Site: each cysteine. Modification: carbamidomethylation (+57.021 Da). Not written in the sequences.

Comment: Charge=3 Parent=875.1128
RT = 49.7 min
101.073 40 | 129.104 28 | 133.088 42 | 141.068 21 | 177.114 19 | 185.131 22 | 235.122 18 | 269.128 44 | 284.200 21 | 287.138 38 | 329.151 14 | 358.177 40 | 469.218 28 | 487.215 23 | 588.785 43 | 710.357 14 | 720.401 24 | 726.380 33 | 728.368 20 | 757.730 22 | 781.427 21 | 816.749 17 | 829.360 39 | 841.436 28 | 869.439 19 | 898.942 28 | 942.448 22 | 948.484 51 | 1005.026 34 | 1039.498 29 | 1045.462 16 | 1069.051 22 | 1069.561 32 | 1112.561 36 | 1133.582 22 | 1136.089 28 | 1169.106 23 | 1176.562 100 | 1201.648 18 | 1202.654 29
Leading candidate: GTQAEQIVDTYKIPHISTGDM[Oxidation]FR [very strong]
Mods: oxidation on M21
Chemical formula: C114H179N31O38S
Mass error: +15.9 ppm
Cleavages seen: 11 of 22
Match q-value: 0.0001
Measured neutral mass: 2622.317 Da
Order not shown by the fragments: G1-Q3, T10-I13, P14-H15, S17-D20, M21-R23
What each peak is: 469.218 is y3; 235.122 is y3 2+; 829.360 is y7; 1176.562 is y10; 588.785 is y10 2+; 898.942 is y15 2+; 948.484 is y16 2+; 1005.026 is y17 2+; 1069.051 is y18 2+; 1133.582 is y19 2+; 1169.106 is y20 2+; 287.138 is b3; 358.177 is b4; 487.215 is b5; 728.368 is b7; 942.448 is b9; 841.436 is b15 2+; 1112.561 is y10-CH4SO; 141.068 is b2-H2O; 269.128 is b3-H2O; 710.357 is b7-H2O; 869.439 is p-NH3 3+; 329.151 is internal-QAE; 101.073 is immonium Q; 1069.561 is y18 2+ iso1

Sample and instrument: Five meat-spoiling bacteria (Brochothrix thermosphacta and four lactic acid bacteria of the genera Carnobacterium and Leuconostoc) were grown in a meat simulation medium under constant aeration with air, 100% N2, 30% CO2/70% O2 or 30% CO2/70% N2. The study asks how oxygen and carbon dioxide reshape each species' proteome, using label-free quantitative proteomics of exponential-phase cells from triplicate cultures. Sample conditions: material: bacterial cells; medium: meat simulation medium; time: exponential growth phase. The digest was prepared with trypsin. Instrument: Q Exactive HF-X; fragmentation: HCD.